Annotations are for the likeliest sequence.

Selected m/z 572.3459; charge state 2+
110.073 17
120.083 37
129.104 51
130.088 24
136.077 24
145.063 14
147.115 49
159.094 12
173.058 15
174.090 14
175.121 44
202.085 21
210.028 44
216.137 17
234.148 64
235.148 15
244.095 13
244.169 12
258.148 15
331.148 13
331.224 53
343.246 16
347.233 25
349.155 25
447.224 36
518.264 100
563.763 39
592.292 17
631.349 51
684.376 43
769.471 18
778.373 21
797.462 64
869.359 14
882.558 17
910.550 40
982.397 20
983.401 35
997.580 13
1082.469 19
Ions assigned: 147.12 = y1, 234.15 = y2, 347.23 = y3, 684.38 = b6, 797.46 = b7, 910.55 = b8, 997.58 = b9, 129.10 = y1-H2O, 130.09 = y1-NH3, 216.14 = y2-H2O, 769.47 = a7, 882.56 = a8
First choice: LRDEGIILSK, 90%
Elemental formula: C50H90N14O16; Measured neutral mass: 1142.677 Da; Stretches of unproven order: L1-I6

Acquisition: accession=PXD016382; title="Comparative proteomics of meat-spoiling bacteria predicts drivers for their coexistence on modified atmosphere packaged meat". The sample: material: bacterial cells; medium: meat simulation medium; time: exponential growth phase. Protease: trypsin. Run on Q Exactive HF-X, fragmented with HCD.